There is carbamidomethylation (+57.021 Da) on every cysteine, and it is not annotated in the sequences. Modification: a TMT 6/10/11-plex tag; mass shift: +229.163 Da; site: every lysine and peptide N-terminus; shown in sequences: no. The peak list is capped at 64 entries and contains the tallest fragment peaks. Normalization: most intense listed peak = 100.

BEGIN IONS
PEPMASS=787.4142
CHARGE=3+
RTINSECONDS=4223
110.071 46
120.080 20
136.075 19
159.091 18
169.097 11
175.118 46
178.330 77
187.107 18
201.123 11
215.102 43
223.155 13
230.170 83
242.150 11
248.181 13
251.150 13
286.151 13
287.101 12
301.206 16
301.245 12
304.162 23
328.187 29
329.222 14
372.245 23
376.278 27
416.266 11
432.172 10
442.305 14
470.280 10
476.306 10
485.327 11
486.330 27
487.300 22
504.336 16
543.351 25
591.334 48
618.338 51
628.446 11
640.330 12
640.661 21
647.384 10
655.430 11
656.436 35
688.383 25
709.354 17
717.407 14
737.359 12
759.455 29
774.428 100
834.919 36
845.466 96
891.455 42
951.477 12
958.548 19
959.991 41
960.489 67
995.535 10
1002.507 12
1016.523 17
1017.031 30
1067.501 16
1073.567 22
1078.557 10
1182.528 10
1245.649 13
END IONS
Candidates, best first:
1) VIESTQDLGN[Deamidated]DLAGVMALQR - 85%
2) VIESTQ[Deamidated]DLGNDLAGVMALQR - 10%
PTMs: deamidation on N10 | Elemental formula: C97[13C]4H171N26[15N]O35S | Precursor error: -2.1 ppm | Cleavages seen: 12 of 19 | Protein's organism: Homo sapiens | Measured neutral mass: 2359.221 Da
Peak assignments, assuming the first: 774.428 y(7) | 845.466 y(8) | 230.170 intact tag | 618.338 y(5) | 175.118 y(1) | 1017.031 y(19) 2+ isotope | 759.455 b(5) | 487.300 y(4) | 1073.567 y(10) | 958.548 y(9) | 1016.523 y(19) 2+ | 717.407 y(6) | 286.151 y(2)-NH3 | 301.245 a(1) | 737.359 y(14) 2+ | 416.266 y(3) | 242.150 int(LAG) | 470.280 y(4)-NH3 | 432.172 int(STQD)

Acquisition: The sample material stems from Homo sapiens. Enzymatic digestion was performed using trypsin. Instrument: Orbitrap Fusion Lumos; fragmentation: HCD.